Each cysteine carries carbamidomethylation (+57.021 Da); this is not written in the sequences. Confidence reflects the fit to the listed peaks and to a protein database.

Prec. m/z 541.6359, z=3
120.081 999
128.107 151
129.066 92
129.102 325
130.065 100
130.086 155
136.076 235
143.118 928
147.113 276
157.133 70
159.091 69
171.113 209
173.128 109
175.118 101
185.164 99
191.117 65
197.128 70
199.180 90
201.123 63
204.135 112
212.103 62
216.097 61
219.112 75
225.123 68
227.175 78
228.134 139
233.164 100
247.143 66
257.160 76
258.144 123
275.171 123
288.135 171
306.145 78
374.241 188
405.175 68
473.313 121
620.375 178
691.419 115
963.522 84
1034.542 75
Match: GIGTFLAGSGAAFVVQK, probability 0.99
PTMs: none; Formula: C75H119N19O21; Theoretical neutral mass: 1621.8828 Da; Mass error: +1.9 ppm; Matched intensity: 73%; Bonds covered: 9 of 16; Species: Taeniopygia guttata; Measured neutral mass: 1621.886 Da; Stretches of unproven order: G1-I2, T4-A7, G8-A11
Assigned peaks:
120.081 999 Imm-F
128.107 151 ?
129.066 92 int. AG
129.102 325 y1-H2O
130.065 100 ?
130.086 155 y1-NH3
136.076 235 ?
143.118 928 a2
147.113 276 y1
157.133 70 ?
159.091 69 ?
171.113 209 b2
173.128 109 ?
175.118 101 ?
185.164 99 ?
191.117 65 int. AF-CO
197.128 70 ?
199.180 90 ?
201.123 63 ?
204.135 112 ?
212.103 62 ?
216.097 61 int. AGS
219.112 75 int. AF
225.123 68 ?
227.175 78 ?
228.134 139 b3
233.164 100 ?
247.143 66 int. FV
257.160 76 y2-H2O
258.144 123 y2-NH3
275.171 123 y2
288.135 171 int. GTF-H2O
306.145 78 int. GTF
374.241 188 y3
405.175 68 ?
473.313 121 y4
620.375 178 y5
691.419 115 y6
963.522 84 y10
1034.542 75 ?

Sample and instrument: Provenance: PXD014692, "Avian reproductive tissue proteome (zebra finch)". The material is from Taeniopygia guttata. Gonads dounced in RIPA buffer, 150 µg protein run on NuPAGE gel, 4 molecular-weight fractions per sample, in-gel trypsin digestion, StageTip desalting; EASY-nLC 1200 C18 215-min gradient, Q Exactive HF Top20 DDA, MaxQuant LFQ. Sample details: run type: fraction series; extract: RIPA buffer protein extract, SDS-PAGE in-gel tryptic digest. Digest: trypsin. MS2 fragmentation method: HCD.